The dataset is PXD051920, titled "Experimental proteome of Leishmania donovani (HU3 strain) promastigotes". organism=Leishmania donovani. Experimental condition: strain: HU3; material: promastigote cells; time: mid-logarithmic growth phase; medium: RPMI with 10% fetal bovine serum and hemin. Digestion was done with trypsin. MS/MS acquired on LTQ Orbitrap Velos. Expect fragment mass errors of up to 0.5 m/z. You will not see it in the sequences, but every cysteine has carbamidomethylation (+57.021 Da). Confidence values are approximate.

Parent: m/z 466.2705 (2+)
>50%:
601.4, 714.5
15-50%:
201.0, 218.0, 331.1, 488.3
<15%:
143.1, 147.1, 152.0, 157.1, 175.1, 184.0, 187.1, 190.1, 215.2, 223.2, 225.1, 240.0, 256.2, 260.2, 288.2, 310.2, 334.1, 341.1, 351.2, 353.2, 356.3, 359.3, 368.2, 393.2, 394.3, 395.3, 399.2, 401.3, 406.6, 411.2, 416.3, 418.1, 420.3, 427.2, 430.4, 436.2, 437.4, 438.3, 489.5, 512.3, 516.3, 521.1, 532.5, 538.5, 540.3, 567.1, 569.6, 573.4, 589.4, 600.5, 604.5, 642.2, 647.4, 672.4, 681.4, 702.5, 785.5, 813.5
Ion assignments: y1 (147.1) | a2 (190.1) | b2-NH3 (201.0) | b2 (218.0) | y2 (260.2) | b3 (331.1) | y3 (359.3) | a4 (416.3) | y4 (488.3) | y4 isotope (489.5) | b5 (573.4) | y5 (601.4) | b6 (672.4) | y6 (714.5) | b7 (785.5)
Top hit: GCLLEVLK
Estimated confidence: 0.99
Mods: only the fixed ones; Chemical formula: C41H74N10O12S; Monoisotopic mass: 930.5208 Da; Matched intensity: 67%; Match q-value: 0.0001; Measured neutral mass: 930.526 Da